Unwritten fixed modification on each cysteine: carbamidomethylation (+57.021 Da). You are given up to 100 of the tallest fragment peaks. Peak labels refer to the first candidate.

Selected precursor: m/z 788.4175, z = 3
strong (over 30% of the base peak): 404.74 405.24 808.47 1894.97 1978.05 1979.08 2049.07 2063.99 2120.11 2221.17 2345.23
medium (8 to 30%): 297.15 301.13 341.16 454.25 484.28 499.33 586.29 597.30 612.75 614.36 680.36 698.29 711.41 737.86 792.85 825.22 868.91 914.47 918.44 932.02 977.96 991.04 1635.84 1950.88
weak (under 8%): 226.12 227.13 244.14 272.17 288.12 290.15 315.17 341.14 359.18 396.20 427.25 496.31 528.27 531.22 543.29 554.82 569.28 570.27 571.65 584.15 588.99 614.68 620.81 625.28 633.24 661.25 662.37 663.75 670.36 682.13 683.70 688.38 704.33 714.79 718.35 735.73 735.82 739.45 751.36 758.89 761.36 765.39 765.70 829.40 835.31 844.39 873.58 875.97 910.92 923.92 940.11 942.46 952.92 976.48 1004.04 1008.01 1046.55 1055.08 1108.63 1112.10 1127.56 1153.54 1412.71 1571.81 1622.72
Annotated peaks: 499.33 (y4), 614.36 (y5 +D), 711.41 (y6 +P), 808.47 (y7 +P), 404.74 (y7^2+), 932.02 (y16^2+), 1978.05 (y17 +D), 2049.07 (y18 +A), 2120.11 (y19 +A), 2221.17 (y20 +T), 315.17 (b4), 688.38 (y12-H2O^2+), 226.12 (b3-H2O), 297.15 (b4-H2O), 662.37 (internal PPDPVR)
Possible sequences:
#1 AATAADLINENATWLPPDPVRK	0.90
Modified residues: none
Mass error: +1.1 ppm
Taxon: Caulobacter vibrioides
Neutral mass: 2362.231 Da

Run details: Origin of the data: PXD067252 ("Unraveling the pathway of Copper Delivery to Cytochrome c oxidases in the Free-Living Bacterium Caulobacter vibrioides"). Sample species: Caulobacter vibrioides NA1000. Conditions of this sample: strain: NA1000; material: whole cells. Proteins were cut into peptides with trypsin. Instrument for these spectra: timsTOF Pro.